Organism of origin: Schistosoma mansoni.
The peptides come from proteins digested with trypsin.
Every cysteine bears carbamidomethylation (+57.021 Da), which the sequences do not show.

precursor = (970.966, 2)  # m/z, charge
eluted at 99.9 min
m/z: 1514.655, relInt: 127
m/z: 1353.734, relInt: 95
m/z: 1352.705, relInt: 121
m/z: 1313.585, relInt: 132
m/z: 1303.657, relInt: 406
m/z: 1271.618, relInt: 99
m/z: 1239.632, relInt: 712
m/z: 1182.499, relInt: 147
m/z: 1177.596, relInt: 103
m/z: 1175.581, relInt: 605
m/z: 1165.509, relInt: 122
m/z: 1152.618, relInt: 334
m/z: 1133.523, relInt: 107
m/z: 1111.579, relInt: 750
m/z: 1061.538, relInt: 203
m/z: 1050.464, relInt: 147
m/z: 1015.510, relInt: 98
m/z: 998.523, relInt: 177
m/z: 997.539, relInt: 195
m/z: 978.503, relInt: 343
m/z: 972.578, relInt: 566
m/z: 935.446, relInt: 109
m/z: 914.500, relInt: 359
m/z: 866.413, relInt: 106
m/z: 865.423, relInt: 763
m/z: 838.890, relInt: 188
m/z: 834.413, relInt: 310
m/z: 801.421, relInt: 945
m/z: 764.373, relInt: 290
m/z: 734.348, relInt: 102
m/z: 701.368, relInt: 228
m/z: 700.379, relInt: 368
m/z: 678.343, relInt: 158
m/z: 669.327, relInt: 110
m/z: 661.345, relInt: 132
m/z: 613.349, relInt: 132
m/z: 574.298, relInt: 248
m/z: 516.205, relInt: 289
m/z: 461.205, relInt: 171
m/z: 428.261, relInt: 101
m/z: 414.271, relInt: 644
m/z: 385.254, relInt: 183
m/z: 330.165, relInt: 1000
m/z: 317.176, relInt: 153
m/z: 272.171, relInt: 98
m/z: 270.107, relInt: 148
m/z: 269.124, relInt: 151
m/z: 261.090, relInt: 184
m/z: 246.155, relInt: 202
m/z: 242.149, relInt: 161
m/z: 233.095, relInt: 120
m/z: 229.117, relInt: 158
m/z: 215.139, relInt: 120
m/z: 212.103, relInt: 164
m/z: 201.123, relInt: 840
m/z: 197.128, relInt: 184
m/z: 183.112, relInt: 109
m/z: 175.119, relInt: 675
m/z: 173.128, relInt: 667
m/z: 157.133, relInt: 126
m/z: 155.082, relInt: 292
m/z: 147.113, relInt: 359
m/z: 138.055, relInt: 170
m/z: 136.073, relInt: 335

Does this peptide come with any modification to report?
Yes, list oxidation on M8 and oxidation on M13.

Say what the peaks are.
175.12 = y1 +R; 246.16 = y2 +A; 764.37 = y7; 865.42 = y8 +T; 978.50 = y9 +I; 201.12 = b2 +TV; 330.17 = b3 +E; 461.21 = b4 +M; 801.42 = y8-CH4SO; 914.50 = y9-CH4SO; 1061.54 = y10-CH4SO; 1175.58 = y11-CH4SO; 183.11 = b2-H2O; 173.13 = a2

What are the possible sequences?
1. TVEMLQNM(ox)ITSGM(ox)NIAR	99%

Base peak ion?
m/z 330.165 is b3: the first 3 residues (TVE), charge 1+.

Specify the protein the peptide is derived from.
Pyruvate kinase (A0A3Q0KH21), residues 72 to 88.

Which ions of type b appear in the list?
b2, b3 and b4.

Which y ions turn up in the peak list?
y1, y2, y7, y8 and y9.